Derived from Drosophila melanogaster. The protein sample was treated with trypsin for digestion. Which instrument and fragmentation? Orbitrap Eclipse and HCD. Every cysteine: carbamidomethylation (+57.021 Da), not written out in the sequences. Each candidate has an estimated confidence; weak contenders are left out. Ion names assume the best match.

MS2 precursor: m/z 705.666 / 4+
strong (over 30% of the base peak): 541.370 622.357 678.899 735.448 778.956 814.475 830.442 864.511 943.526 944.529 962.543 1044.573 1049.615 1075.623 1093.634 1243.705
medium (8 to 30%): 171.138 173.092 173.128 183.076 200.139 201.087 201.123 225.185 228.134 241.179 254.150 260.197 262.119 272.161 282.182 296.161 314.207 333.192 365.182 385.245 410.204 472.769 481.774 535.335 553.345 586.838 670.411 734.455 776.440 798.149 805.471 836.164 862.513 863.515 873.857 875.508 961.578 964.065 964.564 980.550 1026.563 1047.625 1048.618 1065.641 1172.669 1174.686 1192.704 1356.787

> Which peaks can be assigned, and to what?
260.197 (y(2) +LK) | 541.370 (y(5) +PAL) | 670.411 (y(6) +E) | 830.442 (y(7) +C) | 943.526 (y(8) +I) | 1044.573 (y(9) +T) | 1172.669 (y(10) +K) | 586.838 (y(10)^2) | 1243.705 (y(11) +A) | 622.357 (y(11)^2) | 1356.787 (y(12) +L) | 678.899 (y(12)^2) | 778.956 (y(14)^2 +SL) | 814.475 (y(15)^2 +A) | 964.065 (y(18)^2 +SLV) | 798.149 (y(22)^3) | 836.164 (y(23)^3 +N) | 873.857 (y(24)^3 +L) | 201.087 (b(2) +EA) | 980.550 (b(9)) | 1093.634 (b(10) +L) | 1192.704 (b(11) +V) | 1075.623 (b(20)^2) | 1026.563 (y(9)-H2O) | 805.471 (y(15)-H2O^2) | 183.076 (b(2)-H2O) | 296.161 (b(3)-H2O) | 410.204 (b(4)-H2O) | 776.440 (b(7)-H2O) | 875.508 (b(8)-H2O) | 962.543 (b(9)-H2O) | 481.774 (b(9)-H2O^2) | 1174.686 (b(11)-H2O) | 173.092 (a(2)) | 1065.641 (a(10)) | 173.128 (int(SL-CO)) | 200.139 (int(AK)) | 201.123 (int(SL)) | 228.134 (int(LN)) | 254.150 (int(ASL-H2O)) | 272.161 (int(ASL)) | 282.182 (int(PAL)) | 314.207 (int(SLL)) | 385.245 (int(ASLL)) | 553.345 (int(PRIVS)) | 964.564 (y(18)^2 iso1)

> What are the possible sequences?
EALNPRIVSLVASLLAKTICEPALLK 0.99
Looks chimeric with: GFGVSVQGIIIYR, charge 2, m/z 704.90; its peaks: 262.119 (b(3)) | 734.455 (y(6)) | 862.513 (y(7)) | 961.578 (y(8)) | 1048.618 (y(9))